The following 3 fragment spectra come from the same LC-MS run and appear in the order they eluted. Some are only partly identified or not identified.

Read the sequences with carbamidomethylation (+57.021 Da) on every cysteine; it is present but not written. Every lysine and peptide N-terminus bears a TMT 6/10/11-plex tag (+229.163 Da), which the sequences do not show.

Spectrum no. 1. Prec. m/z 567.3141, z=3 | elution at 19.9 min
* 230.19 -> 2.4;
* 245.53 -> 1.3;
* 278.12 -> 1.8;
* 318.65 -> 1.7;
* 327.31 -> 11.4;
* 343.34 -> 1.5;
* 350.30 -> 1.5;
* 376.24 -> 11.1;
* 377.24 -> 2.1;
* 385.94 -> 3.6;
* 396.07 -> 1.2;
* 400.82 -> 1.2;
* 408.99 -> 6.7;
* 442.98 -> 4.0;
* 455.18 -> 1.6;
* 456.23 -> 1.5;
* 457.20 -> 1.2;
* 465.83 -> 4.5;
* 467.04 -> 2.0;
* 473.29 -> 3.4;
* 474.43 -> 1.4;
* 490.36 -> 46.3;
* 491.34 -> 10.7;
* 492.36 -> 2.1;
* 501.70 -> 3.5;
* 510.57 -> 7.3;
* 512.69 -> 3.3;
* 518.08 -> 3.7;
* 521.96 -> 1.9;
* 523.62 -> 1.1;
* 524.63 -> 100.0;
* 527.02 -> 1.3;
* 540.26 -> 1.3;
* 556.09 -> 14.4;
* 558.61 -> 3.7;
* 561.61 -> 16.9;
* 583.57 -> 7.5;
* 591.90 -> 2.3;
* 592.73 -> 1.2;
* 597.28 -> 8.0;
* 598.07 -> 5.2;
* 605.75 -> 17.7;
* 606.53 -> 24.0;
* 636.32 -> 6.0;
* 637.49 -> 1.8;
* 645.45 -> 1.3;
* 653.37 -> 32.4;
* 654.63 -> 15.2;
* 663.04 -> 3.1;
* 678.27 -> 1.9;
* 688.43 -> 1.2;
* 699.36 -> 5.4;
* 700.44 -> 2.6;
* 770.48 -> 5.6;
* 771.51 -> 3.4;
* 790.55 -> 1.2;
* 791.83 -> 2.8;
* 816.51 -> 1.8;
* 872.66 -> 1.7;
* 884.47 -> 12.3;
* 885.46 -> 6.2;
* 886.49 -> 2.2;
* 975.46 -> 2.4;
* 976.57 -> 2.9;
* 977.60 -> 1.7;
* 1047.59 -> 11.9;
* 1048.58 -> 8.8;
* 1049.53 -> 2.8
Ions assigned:
327.31	b1 or y3 2+
376.24	y1
377.24	y1 iso1
385.94	b5 2+
442.98	b6 2+
465.83	y5 2+
473.29	y2-NH3
474.43	y2-NH3 iso1
490.36	y2
491.34	y2 iso1
524.63	b7 2+
561.61	precursor-H2O 3+
605.75	b8 2+
636.32	y3-NH3
637.49	y3-NH3 iso1
653.37	y3
663.04	b9 2+
699.36	b4
700.44	b4 iso1
770.48	b5
771.51	b5 iso1
884.47	b6
885.46	b6 iso1
1047.59	b7
1048.58	b7 iso1
Call: PQLMANYYNK 99%

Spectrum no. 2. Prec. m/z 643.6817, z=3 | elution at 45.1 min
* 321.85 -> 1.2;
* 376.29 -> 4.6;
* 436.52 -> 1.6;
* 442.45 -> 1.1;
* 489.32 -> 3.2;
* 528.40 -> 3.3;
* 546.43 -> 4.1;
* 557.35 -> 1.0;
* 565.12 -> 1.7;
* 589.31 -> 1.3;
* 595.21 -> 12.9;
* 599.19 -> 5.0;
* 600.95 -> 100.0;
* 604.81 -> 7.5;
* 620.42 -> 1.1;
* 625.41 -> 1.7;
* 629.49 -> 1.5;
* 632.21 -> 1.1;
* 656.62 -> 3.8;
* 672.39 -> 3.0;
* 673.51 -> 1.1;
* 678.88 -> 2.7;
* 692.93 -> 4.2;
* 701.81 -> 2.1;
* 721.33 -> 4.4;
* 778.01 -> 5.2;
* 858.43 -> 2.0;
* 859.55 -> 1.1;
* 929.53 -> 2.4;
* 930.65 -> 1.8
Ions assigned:
376.29	y1
489.32	y2
528.40	y3-H2O
546.43	y3
557.35	b3
672.39	b4
673.51	b4 iso1
858.43	b5
859.55	b5 iso1
929.53	b6
930.65	b6 iso1
Call: IVDDWAND[-18.0106]GWGLK 35%

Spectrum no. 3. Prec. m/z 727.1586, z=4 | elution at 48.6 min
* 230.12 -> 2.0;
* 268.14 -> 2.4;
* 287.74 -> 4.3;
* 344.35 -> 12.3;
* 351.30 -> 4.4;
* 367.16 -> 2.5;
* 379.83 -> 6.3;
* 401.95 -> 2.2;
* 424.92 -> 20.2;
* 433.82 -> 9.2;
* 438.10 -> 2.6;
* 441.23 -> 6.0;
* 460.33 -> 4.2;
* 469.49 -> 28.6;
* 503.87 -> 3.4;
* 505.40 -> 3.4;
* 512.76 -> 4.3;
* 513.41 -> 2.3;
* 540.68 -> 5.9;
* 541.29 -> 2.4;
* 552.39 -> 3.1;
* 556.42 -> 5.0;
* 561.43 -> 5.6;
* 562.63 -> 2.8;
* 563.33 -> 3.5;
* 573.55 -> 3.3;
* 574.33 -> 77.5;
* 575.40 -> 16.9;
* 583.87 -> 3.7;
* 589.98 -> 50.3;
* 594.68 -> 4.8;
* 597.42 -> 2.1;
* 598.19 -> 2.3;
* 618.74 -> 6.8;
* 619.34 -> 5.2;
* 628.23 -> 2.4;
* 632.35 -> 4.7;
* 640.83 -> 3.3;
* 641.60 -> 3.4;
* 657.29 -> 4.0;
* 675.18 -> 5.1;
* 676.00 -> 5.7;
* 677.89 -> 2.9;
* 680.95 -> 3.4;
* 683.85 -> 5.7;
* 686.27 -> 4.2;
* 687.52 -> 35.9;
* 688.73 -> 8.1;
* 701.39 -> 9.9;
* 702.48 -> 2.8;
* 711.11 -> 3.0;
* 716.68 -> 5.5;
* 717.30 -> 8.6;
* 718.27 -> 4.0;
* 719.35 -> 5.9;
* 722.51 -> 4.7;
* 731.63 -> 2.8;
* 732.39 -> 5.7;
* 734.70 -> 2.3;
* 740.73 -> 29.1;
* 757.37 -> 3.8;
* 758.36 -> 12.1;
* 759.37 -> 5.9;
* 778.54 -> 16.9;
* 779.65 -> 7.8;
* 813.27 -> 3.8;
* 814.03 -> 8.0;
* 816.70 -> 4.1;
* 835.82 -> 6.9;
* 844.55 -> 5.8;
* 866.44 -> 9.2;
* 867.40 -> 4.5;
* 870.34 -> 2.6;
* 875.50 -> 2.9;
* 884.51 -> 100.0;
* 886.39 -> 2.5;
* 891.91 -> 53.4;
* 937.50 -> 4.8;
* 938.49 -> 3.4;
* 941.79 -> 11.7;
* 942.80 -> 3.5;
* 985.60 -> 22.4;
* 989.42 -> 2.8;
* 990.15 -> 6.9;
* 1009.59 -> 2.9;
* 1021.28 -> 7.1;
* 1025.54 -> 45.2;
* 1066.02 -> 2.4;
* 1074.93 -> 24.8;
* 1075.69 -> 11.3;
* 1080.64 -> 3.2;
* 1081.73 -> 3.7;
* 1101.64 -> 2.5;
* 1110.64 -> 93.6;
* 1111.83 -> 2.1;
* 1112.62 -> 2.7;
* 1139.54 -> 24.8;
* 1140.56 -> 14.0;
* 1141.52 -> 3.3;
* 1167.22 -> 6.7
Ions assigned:
230.12	y2 2+
344.35	y4 2+
433.82	b6 2+
469.49	b7 2+
574.33	y3
575.40	y3 iso1
589.98	y14 3+
632.35	b4
687.52	y4
701.39	b5-H2O
702.48	b5-H2O iso1
719.35	b5
758.36	y5
759.37	y5 iso1
866.44	b6
867.40	b6 iso1
884.51	y14 2+
891.91	b14 2+
937.50	b7
938.49	b7 iso1
941.79	y15 2+
1009.59	y8-H2O
1025.54	b17 2+
1074.93	b18 2+
1139.54	b9
1140.56	b9 iso1
Call: TATESFASDPILYRPVAVALDT[-18.0106]K 75%; alternatively TATESFASDPILYRPVAVALD[-18.0106]TK 10%
Positional isomers that this scan does not fully resolve.

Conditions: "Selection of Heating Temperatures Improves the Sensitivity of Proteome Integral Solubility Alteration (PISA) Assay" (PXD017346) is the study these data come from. Species: Homo sapiens. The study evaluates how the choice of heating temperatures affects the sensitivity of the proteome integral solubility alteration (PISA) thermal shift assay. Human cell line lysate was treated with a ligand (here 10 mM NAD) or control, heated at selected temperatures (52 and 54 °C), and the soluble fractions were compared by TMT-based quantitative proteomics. The sample: material: cell line lysate. Protease for the digest: trypsin. The peptide ions were fragmented by CID; the mass spectrometer was Orbitrap Fusion. Fragments were measured at unit resolution, so match them within 0.5 m/z.